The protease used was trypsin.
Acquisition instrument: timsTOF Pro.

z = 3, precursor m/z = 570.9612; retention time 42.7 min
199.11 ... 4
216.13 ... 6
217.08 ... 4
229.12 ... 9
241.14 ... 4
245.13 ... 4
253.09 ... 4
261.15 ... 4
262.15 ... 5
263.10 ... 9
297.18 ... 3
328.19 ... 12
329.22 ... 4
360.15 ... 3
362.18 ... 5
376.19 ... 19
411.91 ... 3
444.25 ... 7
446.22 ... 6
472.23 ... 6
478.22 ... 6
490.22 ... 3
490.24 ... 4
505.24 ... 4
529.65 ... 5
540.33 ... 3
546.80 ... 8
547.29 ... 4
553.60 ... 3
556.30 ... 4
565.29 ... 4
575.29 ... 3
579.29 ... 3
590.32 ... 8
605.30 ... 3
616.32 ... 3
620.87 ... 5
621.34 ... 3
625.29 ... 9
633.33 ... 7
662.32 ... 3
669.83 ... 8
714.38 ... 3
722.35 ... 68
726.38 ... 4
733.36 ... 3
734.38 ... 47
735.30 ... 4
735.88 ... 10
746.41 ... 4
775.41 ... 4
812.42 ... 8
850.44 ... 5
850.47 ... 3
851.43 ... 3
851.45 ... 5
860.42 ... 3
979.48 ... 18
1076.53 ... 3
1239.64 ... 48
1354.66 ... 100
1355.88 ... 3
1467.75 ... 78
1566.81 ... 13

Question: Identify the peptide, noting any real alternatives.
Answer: SGVIDFLEKPFSESR (0.99)

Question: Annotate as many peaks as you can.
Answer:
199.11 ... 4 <none>
216.13 ... 6 <a3>
217.08 ... 4 <int(SE)>
229.12 ... 9 <int(ID)>
241.14 ... 4 <none>
245.13 ... 4 <none>
253.09 ... 4 <none>
261.15 ... 4 <none>
262.15 ... 5 <y2>
263.10 ... 9 <int(DF)>
297.18 ... 3 <none>
328.19 ... 12 <int(VID)>
329.22 ... 4 <none>
360.15 ... 3 <none>
362.18 ... 5 <none>
376.19 ... 19 <int(IDF)>
411.91 ... 3 <none>
444.25 ... 7 <none>
446.22 ... 6 <none>
472.23 ... 6 <b5>
478.22 ... 6 <y4>
490.22 ... 3 <none>
490.24 ... 4 <y8(2+)>
505.24 ... 4 <none>
529.65 ... 5 <none>
540.33 ... 3 <none>
546.80 ... 8 <y9(2+)>
547.29 ... 4 <none>
553.60 ... 3 <none>
556.30 ... 4 <none>
565.29 ... 4 <precursor-NH3(3+)>
575.29 ... 3 <none>
579.29 ... 3 <none>
590.32 ... 8 <none>
605.30 ... 3 <none>
616.32 ... 3 <none>
620.87 ... 5 <none>
621.34 ... 3 <none>
625.29 ... 9 <y5>
633.33 ... 7 <none>
662.32 ... 3 <none>
669.83 ... 8 <none>
714.38 ... 3 <b7-H2O>
722.35 ... 68 <y6>
726.38 ... 4 <none>
733.36 ... 3 <none>
734.38 ... 47 <y12(2+)>
735.30 ... 4 <none>
735.88 ... 10 <none>
746.41 ... 4 <none>
775.41 ... 4 <y13-NH3(2+)>
812.42 ... 8 <y14(2+)>
850.44 ... 5 <y7>
850.47 ... 3 <none>
851.43 ... 3 <none>
851.45 ... 5 <none>
860.42 ... 3 <none>
979.48 ... 18 <y8>
1076.53 ... 3 <none>
1239.64 ... 48 <y10>
1354.66 ... 100 <y11>
1355.88 ... 3 <none>
1467.75 ... 78 <y12>
1566.81 ... 13 <y13>